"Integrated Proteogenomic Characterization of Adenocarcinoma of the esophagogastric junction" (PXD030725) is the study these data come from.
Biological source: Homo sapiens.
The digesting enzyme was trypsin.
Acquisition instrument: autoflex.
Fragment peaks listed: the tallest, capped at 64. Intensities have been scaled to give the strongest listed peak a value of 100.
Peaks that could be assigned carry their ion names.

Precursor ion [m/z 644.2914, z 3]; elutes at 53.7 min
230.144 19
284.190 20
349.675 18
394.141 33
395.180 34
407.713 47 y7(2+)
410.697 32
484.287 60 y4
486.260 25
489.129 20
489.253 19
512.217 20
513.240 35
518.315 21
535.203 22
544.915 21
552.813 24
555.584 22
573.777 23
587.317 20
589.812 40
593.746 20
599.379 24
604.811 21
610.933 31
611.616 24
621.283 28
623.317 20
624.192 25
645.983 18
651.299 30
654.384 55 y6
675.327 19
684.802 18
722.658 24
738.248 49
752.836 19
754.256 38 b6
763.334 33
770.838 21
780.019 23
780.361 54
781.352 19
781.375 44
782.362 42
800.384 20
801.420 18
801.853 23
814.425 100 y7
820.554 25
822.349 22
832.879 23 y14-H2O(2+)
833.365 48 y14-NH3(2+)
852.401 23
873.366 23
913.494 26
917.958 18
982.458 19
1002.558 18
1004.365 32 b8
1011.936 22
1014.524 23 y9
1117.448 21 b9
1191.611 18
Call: TFQM[Oxidation]DDYSLC[Carbamidomethyl]GLISHK
Posterior probability: 0.90
Also possible: none
Mods: oxidation on M4 and carbamidomethylation on C10
Molecular formula: C83H127N21O28S2
Monoisotopic mass: 1929.8601 Da
Precursor error: -4.0 ppm
Explained intensity: 25%
Backbone bonds with an ion: 6 of 15
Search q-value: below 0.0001
Protein's organism: Homo sapiens
Neutral mass: 1929.852 Da